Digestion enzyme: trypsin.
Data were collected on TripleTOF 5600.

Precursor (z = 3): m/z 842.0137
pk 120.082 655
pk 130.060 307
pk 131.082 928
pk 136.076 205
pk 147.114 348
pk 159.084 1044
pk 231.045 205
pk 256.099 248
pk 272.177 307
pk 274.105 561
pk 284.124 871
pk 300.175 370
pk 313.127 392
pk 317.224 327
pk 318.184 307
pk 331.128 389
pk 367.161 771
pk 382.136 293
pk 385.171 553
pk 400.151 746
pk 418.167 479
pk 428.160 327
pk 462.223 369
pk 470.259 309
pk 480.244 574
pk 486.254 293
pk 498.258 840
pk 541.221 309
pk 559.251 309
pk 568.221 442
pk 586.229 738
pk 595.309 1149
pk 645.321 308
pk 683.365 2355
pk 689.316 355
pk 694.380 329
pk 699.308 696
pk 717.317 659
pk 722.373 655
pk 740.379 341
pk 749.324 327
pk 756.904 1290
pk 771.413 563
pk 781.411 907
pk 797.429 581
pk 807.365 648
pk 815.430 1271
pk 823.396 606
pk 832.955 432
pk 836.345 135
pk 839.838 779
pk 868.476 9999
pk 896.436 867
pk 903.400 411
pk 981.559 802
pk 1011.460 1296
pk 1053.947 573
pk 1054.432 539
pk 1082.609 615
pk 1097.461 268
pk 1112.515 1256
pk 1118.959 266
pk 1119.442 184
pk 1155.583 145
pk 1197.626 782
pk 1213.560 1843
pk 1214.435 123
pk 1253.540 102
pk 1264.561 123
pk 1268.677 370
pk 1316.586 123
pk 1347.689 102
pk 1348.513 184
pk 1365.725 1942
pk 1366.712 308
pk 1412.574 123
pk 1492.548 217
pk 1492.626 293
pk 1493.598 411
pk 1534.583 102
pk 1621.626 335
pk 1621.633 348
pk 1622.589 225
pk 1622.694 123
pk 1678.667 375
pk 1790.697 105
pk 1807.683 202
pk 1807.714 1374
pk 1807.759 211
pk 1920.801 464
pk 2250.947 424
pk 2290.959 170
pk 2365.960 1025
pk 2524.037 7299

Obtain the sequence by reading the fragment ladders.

The 3+ precursor ion, m/z 842.0137, has neutral mass 2523.019 Da.

The y series goes from the C-terminus, and its starting value is water plus a proton (19.018):
y1 147.114: +128.096 = K
y3 317.224: +170.110 = a gap, perhaps A + V, or G + L/I
y5 595.309: +278.085 = a gap, perhaps D + Y, or M + M(+15.99)
y6 694.380: +99.071 = V
y7 781.411: +87.031 = S
y8 896.436: +115.025 = D
y9 1011.460: +115.024 = D
y10 1112.515: +101.055 = T
y11 1213.560: +101.045 = T
y12 1621.633: +408.073 = C(+305.07)
y13 1807.714: +186.081 = W
y14 1920.801: +113.087 = L/I
y? 2250.947: +330.146 = an open gap
y? 2365.960: +115.013 = D
From the final y ion to the whole peptide (MH+): 158.07 = a gap, perhaps A + S, or G + T

b ladder from the N-terminus, baseline proton = 1.007:
b? 274.105: +273.098 = a gap, perhaps C(+57.02) + L/I, or S + W
b? 331.128: +57.023 = G
b? 717.317: +386.189 = an open gap
b? 903.400: +186.083 = W

Between the cleavages of b 331.128 and y 1920.801, by the precursor mass: 273.10 = a gap, perhaps C(+57.02) + L/I, or S + W

The steps fix [158.07 Da]DG[273.10 Da]LWC[Glutathione]TTDDSV[278.085 Da][170.110 Da]K, where a mass stands for residues that they leave open. Each L may be isoleucine.

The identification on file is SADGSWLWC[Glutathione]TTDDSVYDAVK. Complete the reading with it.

158.07 Da is SA, whose residues add up to 158.069.
273.10 Da is SW, whose residues add up to 273.111.
278.085 Da is YD, whose residues add up to 278.090.
170.110 Da is AV, whose residues add up to 170.106.
Total: 2523.021 Da calculated, 2523.019 Da from the precursor.

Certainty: high
Marked peaks: 147.114 [y1] | 317.224 [y3] | 595.309 [y5] | 694.380 [y6] | 781.411 [y7] | 896.436 [y8] | 1011.460 [y9] | 1112.515 [y10] | 1213.560 [y11] | 1621.633 [y12] | 1807.714 [y13] | 1920.801 [y14] | 1053.947 [y15++] | 1097.461 [y16++] | 2250.947 [y17] | 2365.960 [y18] | 274.105 [b3] | 331.128 [b4] | 717.317 [b7] | 903.400 [b8] | 1790.697 [y13-NH3] | 400.151 [b5-H2O] | 586.229 [b6-H2O] | 699.308 [b7-H2O] | 131.082 [a2] | 836.345 [p-NH3+++] | 2524.037 [p] | 486.254 [int. WLW] | 136.076 [imm Y]